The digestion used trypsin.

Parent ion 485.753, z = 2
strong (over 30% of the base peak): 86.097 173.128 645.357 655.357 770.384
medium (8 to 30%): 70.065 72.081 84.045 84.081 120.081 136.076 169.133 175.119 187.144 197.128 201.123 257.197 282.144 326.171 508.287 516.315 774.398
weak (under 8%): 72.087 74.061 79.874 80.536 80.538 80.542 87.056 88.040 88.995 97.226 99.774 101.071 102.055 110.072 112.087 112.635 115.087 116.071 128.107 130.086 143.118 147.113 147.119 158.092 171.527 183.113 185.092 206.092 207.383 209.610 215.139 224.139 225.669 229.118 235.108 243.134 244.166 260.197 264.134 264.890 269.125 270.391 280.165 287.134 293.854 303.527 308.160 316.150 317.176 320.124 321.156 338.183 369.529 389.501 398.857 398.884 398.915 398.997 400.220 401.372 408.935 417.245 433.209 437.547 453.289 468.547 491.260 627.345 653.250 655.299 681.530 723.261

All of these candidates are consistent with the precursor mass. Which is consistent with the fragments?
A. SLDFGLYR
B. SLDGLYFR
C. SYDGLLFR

Option A: SLDFGLYR. Ion types: b and y; matched: 7 for A, 5 for B and 1 for C.

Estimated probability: 99%
Peak annotations: {"a2": 173.13, "imm. L/I": 86.10, "y6": 770.38, "y5": 655.36, "y4": 508.29, "y1": 175.12, "b2": 201.12, "imm. F": 120.08, "imm. Y": 136.08, "int(DFG)": 320.12, "y2-NH3": 321.16, "b3": 316.15, "y2": 338.18, "int(LD)": 229.12, "y4-NH3": 491.26, "imm. R-NH3": 112.09, "y1-NH3": 158.09, "b2-H2O": 183.11, "int(LDFG)": 433.21, "imm. D": 88.04}